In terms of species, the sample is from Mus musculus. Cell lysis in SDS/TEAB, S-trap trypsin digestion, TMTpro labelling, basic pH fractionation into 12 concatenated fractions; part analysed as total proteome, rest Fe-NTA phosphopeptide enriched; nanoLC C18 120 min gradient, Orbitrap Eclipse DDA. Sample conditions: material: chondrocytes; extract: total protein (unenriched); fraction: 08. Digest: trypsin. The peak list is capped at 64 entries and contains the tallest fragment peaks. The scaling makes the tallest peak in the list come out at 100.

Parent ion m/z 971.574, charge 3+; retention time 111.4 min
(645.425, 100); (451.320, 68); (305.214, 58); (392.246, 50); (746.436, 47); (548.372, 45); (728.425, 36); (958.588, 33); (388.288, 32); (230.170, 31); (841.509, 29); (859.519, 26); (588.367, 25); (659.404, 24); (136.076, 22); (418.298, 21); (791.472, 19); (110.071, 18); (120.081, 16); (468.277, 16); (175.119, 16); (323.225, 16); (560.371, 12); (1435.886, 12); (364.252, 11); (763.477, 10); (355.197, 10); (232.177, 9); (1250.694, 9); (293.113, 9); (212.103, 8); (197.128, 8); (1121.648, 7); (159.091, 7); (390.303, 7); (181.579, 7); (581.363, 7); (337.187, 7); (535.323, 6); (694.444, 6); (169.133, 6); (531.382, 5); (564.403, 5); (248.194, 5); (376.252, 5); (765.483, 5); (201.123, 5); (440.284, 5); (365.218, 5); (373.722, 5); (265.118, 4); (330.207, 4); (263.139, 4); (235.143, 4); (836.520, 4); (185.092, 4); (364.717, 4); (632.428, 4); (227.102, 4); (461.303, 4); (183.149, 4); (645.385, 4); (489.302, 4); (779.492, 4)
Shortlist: {"(+304.21)-SPVASIVYELNPNFK(+304.21)PPK(+304.21)": "99%"}
Theoretical neutral mass: 2911.6993 Da; Protein match: Asparagine--tRNA ligase, cytoplasmic (Nars1, Q8BP47); Location: 379-396; Taxon: Mus musculus; Neutral mass: 2911.700 Da
What each peak is:
y3+	645.425
y1+	451.320
tag ion	305.214
b1+	392.246
b5+	746.436
y2+	548.372
b5-H2O+	728.425
b7+	958.588
b6-H2O+	841.509
b6+	859.519
b3+	588.367
b4+	659.404
Imm-Y	136.076
internal-PNFK(+304.21)	791.472
Imm-F	120.081
a3+	560.371
y7+	1435.886
a1+	364.252
internal-PVAS	355.197
b9+	1250.694
internal-YE	293.113
internal-NP	212.103
internal-PV	197.128
b8+	1121.648
internal-PV-CO	169.133
internal-SI	201.123
internal-YE-CO	265.118
internal-VY	263.139
internal-VY-CO	235.143
a2+	461.303
b2+	489.302